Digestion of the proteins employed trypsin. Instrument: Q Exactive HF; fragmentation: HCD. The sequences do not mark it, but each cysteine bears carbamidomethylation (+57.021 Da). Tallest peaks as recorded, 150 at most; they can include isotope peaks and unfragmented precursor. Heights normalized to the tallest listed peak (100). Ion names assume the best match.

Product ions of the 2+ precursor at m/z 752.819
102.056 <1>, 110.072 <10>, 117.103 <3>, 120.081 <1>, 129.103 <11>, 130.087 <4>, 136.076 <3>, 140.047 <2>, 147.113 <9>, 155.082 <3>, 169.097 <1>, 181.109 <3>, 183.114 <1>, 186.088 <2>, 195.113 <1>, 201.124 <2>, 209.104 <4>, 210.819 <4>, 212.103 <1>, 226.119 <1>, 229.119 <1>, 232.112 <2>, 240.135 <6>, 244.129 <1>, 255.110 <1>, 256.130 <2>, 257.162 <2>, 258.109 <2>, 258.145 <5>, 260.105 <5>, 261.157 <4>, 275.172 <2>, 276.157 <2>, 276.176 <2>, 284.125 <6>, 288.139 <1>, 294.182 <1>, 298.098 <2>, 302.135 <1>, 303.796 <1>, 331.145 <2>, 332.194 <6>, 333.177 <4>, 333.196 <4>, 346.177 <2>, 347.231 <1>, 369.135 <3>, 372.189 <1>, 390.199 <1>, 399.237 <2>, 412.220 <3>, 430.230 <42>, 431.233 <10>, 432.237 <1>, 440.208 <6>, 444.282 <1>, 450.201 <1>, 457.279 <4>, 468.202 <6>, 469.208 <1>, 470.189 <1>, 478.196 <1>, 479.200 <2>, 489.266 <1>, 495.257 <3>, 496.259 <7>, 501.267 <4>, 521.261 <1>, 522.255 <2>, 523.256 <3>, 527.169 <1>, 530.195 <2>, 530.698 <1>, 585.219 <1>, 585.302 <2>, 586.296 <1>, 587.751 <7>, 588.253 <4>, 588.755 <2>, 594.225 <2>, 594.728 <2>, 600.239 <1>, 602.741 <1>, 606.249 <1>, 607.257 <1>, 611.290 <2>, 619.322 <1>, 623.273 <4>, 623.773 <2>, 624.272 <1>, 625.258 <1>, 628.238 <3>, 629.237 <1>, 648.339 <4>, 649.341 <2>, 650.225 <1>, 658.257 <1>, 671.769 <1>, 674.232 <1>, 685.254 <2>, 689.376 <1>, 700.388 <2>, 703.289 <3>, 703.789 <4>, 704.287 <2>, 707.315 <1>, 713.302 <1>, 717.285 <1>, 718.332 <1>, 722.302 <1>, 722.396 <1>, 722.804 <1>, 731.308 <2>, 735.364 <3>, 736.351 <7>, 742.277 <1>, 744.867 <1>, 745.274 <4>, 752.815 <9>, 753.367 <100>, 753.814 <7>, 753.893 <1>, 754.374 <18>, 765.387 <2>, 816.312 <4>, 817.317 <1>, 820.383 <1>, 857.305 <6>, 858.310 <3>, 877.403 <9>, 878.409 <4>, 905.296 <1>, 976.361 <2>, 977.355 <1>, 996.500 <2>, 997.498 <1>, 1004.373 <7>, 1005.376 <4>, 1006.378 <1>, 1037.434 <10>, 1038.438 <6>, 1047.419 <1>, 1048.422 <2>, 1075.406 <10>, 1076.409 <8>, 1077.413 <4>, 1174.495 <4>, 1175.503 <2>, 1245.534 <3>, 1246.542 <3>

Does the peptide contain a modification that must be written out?
No, none.

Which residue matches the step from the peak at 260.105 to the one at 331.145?
The step is 71.040; alanine (A) has residue mass 71.037 and matches it.

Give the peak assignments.
y1 = 147.11 | y2 = 276.16 | y3 = 333.18 | y4 = 430.23 | y5 = 501.27 | y6 = 648.34 | y8 = 820.38 | y9 = 877.40 | y10 = 1037.43 | y11 = 1174.50 | y11++ = 587.75 | y12 = 1245.53 | y12++ = 623.27 | y13++ = 703.29 | b2 = 260.11 | b3 = 331.15 | b4 = 468.20 | b5 = 628.24 | b6 = 685.25 | b7 = 742.28 | b8 = 857.31 | b9 = 1004.37 | b10 = 1075.41 | y1-H2O = 129.10 | y1-NH3 = 130.09 | y2-H2O = 258.15 | y4-H2O = 412.22 | a2 = 232.11 | a4 = 440.21 | a5 = 600.24 | a10 = 1047.42 | prec++ = 752.82 | int. PG = 155.08 | int. AP = 169.10 | int. AH-CO = 181.11 | int. AH = 209.10 | int. APG = 226.12 | int. PGE = 284.13 | int. HC = 298.10 | int. CAH = 369.14 | imm. E = 102.06 | imm. H = 110.07 | imm. F = 120.08 | y4 13C = 431.23 | y4 13C2 = 432.24 | b4 13C = 469.21 | y11++ 13C = 588.25 | y11++ 13C2 = 588.76 | y12++ 13C = 623.77 | y12++ 13C2 = 624.27 | b5 13C = 629.24 | y6 13C = 649.34 | y13++ 13C = 703.79 | y13++ 13C2 = 704.29 | b8 13C = 858.31 | y9 13C = 878.41 | b9 13C = 1005.38 | b9 13C2 = 1006.38 | y10 13C = 1038.44 | a10 13C = 1048.42 | b10 13C = 1076.41 | b10 13C2 = 1077.41 | y11 13C = 1175.50 | y12 13C = 1246.54

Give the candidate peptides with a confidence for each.
- VCAHCGGDFAPGEK (almost certain)

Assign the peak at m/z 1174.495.
m/z 1174.495, ion y11, the last 11 residues (HCGGDFAPGEK), charge 1+.